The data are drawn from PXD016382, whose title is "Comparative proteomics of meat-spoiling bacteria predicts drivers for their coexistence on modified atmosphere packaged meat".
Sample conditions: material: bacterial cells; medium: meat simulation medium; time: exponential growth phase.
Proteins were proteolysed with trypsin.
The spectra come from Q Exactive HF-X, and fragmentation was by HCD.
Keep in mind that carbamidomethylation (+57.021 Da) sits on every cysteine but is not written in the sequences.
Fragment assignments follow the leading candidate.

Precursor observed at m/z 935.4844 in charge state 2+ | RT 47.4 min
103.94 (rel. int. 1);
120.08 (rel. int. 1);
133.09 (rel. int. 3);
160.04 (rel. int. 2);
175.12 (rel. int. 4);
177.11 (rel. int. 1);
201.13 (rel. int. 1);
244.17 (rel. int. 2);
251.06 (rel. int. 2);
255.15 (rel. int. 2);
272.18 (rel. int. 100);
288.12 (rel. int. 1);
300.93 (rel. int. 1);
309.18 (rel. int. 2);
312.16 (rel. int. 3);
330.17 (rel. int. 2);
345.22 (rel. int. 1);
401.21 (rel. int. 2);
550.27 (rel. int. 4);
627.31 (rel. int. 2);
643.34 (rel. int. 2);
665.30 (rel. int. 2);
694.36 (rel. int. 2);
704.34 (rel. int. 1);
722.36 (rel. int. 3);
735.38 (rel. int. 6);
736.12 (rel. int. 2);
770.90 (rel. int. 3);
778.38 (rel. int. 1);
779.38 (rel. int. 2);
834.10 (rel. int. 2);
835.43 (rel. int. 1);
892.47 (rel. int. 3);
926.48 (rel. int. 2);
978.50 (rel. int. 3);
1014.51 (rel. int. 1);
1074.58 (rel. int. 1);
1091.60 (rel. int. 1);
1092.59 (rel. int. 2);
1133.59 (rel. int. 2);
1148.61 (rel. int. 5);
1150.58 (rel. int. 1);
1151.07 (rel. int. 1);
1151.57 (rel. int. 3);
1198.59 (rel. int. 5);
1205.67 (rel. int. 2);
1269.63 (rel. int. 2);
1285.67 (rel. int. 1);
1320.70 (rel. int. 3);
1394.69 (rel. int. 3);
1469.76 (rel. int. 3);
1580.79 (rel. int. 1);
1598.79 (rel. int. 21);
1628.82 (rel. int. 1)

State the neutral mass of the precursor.
Applying (m/z − 1.00728) × 2 yields 1868.954 Da.

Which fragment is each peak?
ion	m/z
y1 +R	175.12
y2 +P	272.18
y4 +YD	550.27
y5 +D	665.30
y6 +I	778.38
y8 +SI	978.50
y9 +L	1091.60
y10 +G	1148.61
y11 +H	1285.67
y11^2	643.34
y13 +PS	1469.76
y13^2	735.38
y14^2 +A	770.90
b2 +LS	201.13
b3 +E	330.17
b4 +A	401.21
b7 +PSH	722.36
b8 +G	779.38
b9 +L	892.47
b11 +SI	1092.59
b12 +I	1205.67
b13 +D	1320.70
b15 +YD	1598.79
y2-17	255.15
b3-18	312.16
b7-18	704.34
b11-18	1074.58
b15-18	1580.79
a7	694.36
prec-18^2	926.48
SEA internal	288.12

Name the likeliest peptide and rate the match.
1. LSEAPSHGLSIIDYDPR (99%)